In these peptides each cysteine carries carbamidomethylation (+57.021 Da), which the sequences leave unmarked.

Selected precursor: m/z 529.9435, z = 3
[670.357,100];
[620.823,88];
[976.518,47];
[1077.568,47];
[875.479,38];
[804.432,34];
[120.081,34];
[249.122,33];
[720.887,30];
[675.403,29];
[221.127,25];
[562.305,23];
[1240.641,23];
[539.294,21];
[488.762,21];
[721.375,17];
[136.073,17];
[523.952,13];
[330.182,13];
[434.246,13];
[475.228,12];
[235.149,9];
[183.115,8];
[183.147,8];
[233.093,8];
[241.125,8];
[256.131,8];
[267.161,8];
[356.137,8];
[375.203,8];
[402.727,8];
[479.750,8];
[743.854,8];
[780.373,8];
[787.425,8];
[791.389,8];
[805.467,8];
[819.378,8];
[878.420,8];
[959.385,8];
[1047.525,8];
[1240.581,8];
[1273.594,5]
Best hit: FTVYTTAELQMKR (secure, 99%)
Theoretical neutral mass: 1586.8127 Da
Precursor error: -2.5 ppm
Intensity explained: 72%
Cleavages seen: 9 of 12
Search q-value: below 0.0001
Source protein: Sperm acrosome membrane-associated protein 1 (SPACA1, D5K8A9)
Organism: Sus scrofa
Measured neutral mass: 1586.809 Da
Assignments:
* 120.081 = immonium F
* 221.127 = a2+
* 249.122 = b2+
* 330.182 = b3-H2O+
* 402.727 = y6++
* 488.762 = y8++
* 539.294 = y9++
* 562.305 = y4+
* 620.823 = y10++
* 670.357 = y11++
* 675.403 = y5+
* 720.887 = y12++
* 787.425 = y6-NH3+
* 804.432 = y6+
* 875.479 = y7+
* 976.518 = y8+
* 1077.568 = y9+
* 1240.641 = y10+

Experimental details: Organism(s): Sus scrofa domesticus. Sperm pellets extracted in urea/thiourea/CHAPS buffer, cleaned by 1D SDS-PAGE, in-gel trypsin digestion; nanoLC C18 180 min gradient on TripleTOF 5600, data-dependent acquisition for the spectral library and SWATH for quantification. The sample: material: spermatozoa. Digestion protease: trypsin. The instrument used was TripleTOF 5600.